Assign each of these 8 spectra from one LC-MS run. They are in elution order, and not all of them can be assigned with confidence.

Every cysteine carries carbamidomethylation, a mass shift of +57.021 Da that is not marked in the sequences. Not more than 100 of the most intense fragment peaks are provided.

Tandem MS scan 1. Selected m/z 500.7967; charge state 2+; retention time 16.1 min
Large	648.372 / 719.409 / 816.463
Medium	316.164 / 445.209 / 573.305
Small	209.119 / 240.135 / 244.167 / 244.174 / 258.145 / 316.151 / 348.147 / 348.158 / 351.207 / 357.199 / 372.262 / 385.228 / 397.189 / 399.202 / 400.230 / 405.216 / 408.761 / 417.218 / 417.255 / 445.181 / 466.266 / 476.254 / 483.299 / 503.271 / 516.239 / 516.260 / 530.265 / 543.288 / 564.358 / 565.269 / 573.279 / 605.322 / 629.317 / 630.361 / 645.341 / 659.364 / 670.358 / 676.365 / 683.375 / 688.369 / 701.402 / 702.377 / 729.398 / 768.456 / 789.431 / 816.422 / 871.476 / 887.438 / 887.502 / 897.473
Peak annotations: {"y2 +PK": 244.167, "y3 +K": 372.262, "y5 +FE": 648.372, "y6 +A": 719.409, "y7 +P": 816.463, "y8 +A": 887.502, "y4-H2O": 483.299, "y5-H2O": 630.361, "y6-H2O": 701.402, "y6-NH3": 702.377, "y6-H2O^2+": 351.207, "int APA": 240.135, "int EK": 258.145, "int PAF": 316.164, "int AFE": 348.158, "int FEK": 405.216, "int PAFE": 445.209, "int AFEK": 476.254, "int PAFEK": 573.305, "int PAFEKP": 670.358}
Matches:
  LAPAFEKPK	50%
  IAPAFEKPK	45%
Measured neutral mass: 999.579 Da

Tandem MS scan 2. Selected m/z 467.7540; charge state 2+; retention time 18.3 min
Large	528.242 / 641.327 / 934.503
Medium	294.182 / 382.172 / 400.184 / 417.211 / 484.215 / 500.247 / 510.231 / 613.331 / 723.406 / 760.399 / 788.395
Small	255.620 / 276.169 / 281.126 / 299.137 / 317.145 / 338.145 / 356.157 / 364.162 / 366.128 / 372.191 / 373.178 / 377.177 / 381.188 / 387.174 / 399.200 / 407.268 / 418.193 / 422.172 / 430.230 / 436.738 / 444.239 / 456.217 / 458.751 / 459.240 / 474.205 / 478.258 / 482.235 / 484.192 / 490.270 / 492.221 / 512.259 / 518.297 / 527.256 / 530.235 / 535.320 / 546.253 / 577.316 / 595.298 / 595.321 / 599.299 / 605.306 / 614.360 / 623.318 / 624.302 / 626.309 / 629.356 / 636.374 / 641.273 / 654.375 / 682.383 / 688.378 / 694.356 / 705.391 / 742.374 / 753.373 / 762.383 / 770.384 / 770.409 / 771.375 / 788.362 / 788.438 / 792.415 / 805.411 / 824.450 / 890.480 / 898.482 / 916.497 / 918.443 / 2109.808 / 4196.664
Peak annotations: {"y2 +FK": 294.182, "y3 +L": 407.268, "y4 +Q": 535.320, "b4": 400.184, "b5 +Q": 528.242, "b6 +L": 641.327, "b7 +F": 788.395, "y2-H2O": 276.169, "y4-NH3": 518.297, "y7-H2O": 788.438, "b4-H2O": 382.172, "b5-H2O": 510.231, "b6-H2O": 623.318, "b6-NH3": 624.302, "b7-H2O": 770.384, "b7-NH3": 771.375, "a4": 372.191, "a5": 500.247, "a6": 613.331, "a7": 760.399, "precursor-H2O^2+": 458.751, "precursor-NH3^2+": 459.240, "precursor": 934.503}
Matches:
  QAAEQLFK	60%
Measured neutral mass: 933.493 Da

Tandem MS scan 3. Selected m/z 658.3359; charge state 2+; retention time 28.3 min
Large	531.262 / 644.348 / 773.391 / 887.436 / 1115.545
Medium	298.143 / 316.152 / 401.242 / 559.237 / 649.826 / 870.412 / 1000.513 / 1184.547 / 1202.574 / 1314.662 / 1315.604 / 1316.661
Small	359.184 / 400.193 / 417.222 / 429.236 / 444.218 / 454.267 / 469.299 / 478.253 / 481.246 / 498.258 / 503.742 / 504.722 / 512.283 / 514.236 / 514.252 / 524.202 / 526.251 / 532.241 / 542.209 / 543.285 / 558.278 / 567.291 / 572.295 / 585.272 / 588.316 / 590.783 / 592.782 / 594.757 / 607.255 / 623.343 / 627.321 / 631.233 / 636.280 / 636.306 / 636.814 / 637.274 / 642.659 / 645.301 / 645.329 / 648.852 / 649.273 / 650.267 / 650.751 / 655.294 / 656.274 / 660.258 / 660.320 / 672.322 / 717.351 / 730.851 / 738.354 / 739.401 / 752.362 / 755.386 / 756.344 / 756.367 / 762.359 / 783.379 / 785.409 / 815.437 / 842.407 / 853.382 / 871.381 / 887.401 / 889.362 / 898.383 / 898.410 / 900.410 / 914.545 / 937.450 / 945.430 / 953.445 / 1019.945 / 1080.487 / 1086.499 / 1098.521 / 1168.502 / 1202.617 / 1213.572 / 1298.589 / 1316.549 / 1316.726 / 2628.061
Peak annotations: {"y4": 532.241, "y5 +L": 645.329, "y6 +Q": 773.391, "y7 +N": 887.436, "y7^2+": 444.218, "y8 +L": 1000.513, "y9 +D": 1115.545, "y9^2+": 558.278, "y10 +S": 1202.574, "b3 +ISD": 316.152, "b4 +L": 429.236, "b5 +N": 543.285, "y3-H2O": 400.193, "y4-H2O": 514.236, "y5-H2O": 627.321, "y6-H2O": 755.386, "y6-NH3": 756.367, "y7-NH3": 870.412, "y9-NH3": 1098.521, "y10-H2O": 1184.547, "y10-H2O^2+": 592.782, "b3-H2O": 298.143, "b5-NH3": 526.251, "a4": 401.242, "precursor-NH3^2+": 649.826}
Matches:
  ISDLNQLNNER	99%
Molecular formula: C53H90N18O21 | Calculated mass: 1314.6528 Da | Measured neutral mass: 1314.657 Da | Residues whose order the peaks leave open: N8-R11

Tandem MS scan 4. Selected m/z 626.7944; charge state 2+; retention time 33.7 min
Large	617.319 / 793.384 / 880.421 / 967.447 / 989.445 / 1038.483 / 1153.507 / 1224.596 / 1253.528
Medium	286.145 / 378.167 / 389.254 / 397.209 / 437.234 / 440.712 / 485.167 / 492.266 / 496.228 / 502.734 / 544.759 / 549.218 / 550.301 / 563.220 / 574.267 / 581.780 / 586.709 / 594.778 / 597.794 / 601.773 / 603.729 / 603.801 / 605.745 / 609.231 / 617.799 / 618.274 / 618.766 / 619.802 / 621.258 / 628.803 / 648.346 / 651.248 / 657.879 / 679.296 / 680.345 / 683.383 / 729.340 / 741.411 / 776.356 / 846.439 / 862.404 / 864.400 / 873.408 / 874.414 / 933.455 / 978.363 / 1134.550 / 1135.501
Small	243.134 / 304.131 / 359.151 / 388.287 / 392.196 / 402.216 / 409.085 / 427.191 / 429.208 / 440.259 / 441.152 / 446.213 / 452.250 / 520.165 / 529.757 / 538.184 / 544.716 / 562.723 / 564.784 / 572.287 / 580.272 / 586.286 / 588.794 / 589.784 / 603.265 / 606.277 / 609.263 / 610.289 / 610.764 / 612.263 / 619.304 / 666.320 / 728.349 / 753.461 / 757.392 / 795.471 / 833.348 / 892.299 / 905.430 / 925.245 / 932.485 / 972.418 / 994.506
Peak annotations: {"y4": 550.301, "y6 +NE": 793.384, "y7 +S": 880.421, "y7^2+": 440.712, "y8 +S": 967.447, "y9 +A": 1038.483, "y10 +D": 1153.507, "b3 +VDA": 286.145, "y6-NH3": 776.356, "y7-H2O": 862.404, "y10-H2O": 1135.501, "precursor-H2O^2+": 617.799, "precursor-NH3^2+": 618.274}
Matches:
  VDASSNEDFIR	90%
Molecular formula: C52H81N15O21 | Calculated mass: 1251.5731 Da | Measured neutral mass: 1251.574 Da | Residues whose order the peaks leave open: N6-E7, D8-R11

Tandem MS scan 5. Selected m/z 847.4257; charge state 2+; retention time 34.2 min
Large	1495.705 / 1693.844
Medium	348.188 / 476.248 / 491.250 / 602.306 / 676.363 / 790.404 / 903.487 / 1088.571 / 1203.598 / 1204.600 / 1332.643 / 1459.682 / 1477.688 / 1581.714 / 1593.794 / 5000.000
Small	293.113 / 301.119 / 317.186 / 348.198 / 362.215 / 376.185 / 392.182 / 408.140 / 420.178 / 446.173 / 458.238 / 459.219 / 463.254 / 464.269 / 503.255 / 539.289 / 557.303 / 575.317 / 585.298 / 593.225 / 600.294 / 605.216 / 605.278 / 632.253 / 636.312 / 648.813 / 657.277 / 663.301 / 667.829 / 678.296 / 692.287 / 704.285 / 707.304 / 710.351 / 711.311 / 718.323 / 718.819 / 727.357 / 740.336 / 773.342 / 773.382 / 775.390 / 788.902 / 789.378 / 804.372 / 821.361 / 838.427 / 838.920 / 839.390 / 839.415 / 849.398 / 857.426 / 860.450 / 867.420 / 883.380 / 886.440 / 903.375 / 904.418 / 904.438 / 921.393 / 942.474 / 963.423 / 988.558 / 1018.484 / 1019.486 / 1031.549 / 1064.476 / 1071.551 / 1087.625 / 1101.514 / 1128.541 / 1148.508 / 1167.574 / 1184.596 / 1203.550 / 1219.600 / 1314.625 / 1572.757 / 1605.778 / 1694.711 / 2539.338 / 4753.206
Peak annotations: {"y4": 476.248, "y9": 1018.484, "b7": 676.363, "b8 +N": 790.404, "b9 +N": 904.438, "b13": 1332.643, "y4-H2O": 458.238, "y4-NH3": 459.219, "b8-NH3": 773.382, "b9-H2O": 886.440, "b13-H2O": 1314.625, "precursor-H2O^2+": 838.427, "precursor-NH3^2+": 838.920, "precursor": 1693.844, "precursor-NH3^2+ M+1": 839.415}
Matches:
  TLVSSTSNNSLNNNTK	50%
Measured neutral mass: 1692.837 Da

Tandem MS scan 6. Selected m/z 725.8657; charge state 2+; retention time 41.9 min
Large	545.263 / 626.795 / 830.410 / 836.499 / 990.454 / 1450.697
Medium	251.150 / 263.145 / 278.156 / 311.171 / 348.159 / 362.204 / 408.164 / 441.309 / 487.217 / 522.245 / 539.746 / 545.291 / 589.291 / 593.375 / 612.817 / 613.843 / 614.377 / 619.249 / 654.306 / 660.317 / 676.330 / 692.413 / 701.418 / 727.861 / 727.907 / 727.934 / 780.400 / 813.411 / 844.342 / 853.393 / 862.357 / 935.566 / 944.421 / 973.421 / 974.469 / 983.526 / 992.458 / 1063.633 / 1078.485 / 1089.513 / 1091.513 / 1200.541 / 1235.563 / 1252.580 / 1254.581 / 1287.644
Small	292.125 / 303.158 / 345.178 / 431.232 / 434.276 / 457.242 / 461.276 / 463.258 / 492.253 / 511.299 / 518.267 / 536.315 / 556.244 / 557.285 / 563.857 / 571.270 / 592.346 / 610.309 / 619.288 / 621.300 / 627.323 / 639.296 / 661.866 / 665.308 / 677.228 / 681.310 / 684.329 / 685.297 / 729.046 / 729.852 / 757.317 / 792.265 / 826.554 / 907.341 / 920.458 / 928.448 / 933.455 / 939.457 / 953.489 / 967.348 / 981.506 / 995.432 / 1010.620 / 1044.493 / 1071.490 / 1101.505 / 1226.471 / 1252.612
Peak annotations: {"y4": 545.291, "y5 +D": 660.317, "y7 +GL": 830.410, "y8 +C": 990.454, "y9 +V": 1089.513, "y9^2+": 545.263, "y10 +Y": 1252.580, "y10^2+": 626.795, "y11^2+ +V": 676.330, "b3 +VVY": 362.204, "b4 +V": 461.276, "b5 +C": 621.300, "b9^2+": 522.245, "y8-NH3": 973.421, "y8-NH3^2+": 487.217, "y9-H2O": 1071.490, "y10-NH3": 1235.563}
Matches:
  VVYVCGLDHFNK	95%
Molecular formula: C66H99N17O18S | Calculated mass: 1449.7075 Da | Measured neutral mass: 1449.717 Da | Residues whose order the peaks leave open: G6-L7, F10-K12

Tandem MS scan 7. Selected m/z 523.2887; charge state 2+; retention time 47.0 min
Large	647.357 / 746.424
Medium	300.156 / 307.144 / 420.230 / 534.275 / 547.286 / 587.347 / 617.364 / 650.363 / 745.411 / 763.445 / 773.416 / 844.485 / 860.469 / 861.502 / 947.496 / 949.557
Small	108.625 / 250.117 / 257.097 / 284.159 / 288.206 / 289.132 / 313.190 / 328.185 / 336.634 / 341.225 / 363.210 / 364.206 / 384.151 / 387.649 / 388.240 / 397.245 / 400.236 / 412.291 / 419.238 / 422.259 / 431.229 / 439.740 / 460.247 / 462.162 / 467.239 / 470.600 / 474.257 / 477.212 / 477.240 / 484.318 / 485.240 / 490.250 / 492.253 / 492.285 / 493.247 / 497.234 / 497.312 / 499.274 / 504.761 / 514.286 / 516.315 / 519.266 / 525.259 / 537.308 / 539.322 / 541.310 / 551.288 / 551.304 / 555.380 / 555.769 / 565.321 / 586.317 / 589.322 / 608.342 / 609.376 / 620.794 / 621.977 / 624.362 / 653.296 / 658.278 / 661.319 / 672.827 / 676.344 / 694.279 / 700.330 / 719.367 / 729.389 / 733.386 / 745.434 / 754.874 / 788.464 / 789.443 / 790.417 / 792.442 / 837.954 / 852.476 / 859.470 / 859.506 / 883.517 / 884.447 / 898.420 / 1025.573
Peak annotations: {"y2 +CK": 307.144, "y3 +I": 420.230, "y4 +N": 534.275, "y5 +L": 647.357, "y6 +V": 746.424, "y7 +L": 859.506, "b3 +ADL": 300.156, "y2-H2O": 289.132, "y6-NH3": 729.389, "b6-H2O": 608.342, "precursor-H2O^2+": 514.286, "int DLV": 328.185}
Matches:
  ADLVLNICK	95%
Molecular formula: C45H80N12O14S | Calculated mass: 1044.5638 Da | Measured neutral mass: 1044.563 Da | Residues whose order the peaks leave open: A1-D2, C8-K9

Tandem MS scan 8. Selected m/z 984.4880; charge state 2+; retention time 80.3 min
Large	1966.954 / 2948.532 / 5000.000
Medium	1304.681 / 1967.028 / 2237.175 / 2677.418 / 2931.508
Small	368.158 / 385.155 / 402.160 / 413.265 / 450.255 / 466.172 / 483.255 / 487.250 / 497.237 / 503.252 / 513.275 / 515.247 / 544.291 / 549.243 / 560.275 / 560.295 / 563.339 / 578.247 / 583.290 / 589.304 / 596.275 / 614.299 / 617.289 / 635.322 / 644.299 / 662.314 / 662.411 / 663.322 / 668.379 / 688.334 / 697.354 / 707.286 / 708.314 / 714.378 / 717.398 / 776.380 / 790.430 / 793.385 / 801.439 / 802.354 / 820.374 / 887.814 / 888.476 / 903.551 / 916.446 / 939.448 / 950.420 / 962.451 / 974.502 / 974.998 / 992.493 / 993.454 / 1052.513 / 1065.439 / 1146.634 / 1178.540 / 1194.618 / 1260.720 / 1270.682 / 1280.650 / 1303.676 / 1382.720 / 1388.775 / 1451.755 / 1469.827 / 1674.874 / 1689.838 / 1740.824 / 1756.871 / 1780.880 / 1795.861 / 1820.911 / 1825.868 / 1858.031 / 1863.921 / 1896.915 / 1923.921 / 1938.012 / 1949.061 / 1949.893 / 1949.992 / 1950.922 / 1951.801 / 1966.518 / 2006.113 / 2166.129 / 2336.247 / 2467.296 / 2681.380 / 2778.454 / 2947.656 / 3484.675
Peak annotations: {"y4": 503.252, "y6 +CI": 776.380, "y7 +Y": 939.448, "y8 +L": 1052.513, "y10 +DL": 1280.650, "y15": 1896.915, "b5": 560.275, "b6 +Q": 688.334, "b8 +DL": 916.446}
Matches:
  APYLDQDLLYCIDVNR	55%
Measured neutral mass: 1966.961 Da

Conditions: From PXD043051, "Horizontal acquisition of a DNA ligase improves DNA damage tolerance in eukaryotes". The sample material stems from Adineta vaga. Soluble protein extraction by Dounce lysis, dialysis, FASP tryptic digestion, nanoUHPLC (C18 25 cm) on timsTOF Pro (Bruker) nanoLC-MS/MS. The sample: material: whole animal soluble protein extract. Peptides were produced with trypsin as the protease. Instrument: timsTOF Pro.